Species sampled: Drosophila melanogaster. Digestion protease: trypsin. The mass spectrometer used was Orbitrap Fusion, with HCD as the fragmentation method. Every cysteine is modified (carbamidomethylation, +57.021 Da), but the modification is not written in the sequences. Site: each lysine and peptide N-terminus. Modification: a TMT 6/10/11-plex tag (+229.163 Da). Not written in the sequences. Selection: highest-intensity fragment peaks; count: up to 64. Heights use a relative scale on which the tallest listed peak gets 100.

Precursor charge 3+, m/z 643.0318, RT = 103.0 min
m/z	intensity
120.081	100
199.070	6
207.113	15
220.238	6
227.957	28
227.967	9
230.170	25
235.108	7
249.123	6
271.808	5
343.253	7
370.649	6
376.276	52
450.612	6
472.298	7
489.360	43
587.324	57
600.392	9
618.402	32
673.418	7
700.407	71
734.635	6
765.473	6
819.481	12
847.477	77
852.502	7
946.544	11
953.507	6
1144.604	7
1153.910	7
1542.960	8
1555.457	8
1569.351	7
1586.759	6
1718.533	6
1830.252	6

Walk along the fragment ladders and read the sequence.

With a charge of 3+, the precursor at m/z 643.0318 amounts to 1926.074 Da as a neutral molecule.

y-ion series, C-terminus onward, starting at 19.018 (water plus a proton):
y1 376.276: +357.258 = K(+229.16)
y2 489.360: +113.084 = L/I
y3 618.402: +129.042 = E
y4 765.473: +147.071 = F
y5 852.502: +87.029 = S
Mass difference, last y ion to MH+: 1074.58 = a gap of unknown composition

b-ion ladder, read starting at the N-terminus, from a single proton (1.007):
b1 343.253: +342.246 = L/I with the terminal +229.16
b2 472.298: +129.045 = E
b3 587.324: +115.026 = D
b4 700.407: +113.083 = L/I
b5 847.477: +147.070 = F
b6 946.544: +99.067 = V

b 946.544 plus y 852.502 differs from the neutral mass plus two protons by 129.04 = E

Calculated mass 1926.076 Da; matched peptide LEDLFVESFEIK. The masses do not tell L from I, so that choice is not read from the ladders.

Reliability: firm
Peaks accounted for:
120.081,Imm-F
207.113,internal SF-CO
230.170,tag ion
235.108,internal SF
343.253,b1
376.276,y1
472.298,b2
489.360,y2
587.324,b3
600.392,y3-H2O
618.402,y3
700.407,b4
765.473,y4
819.481,a5
847.477,b5
852.502,y5
946.544,b6
1144.604,b8-H2O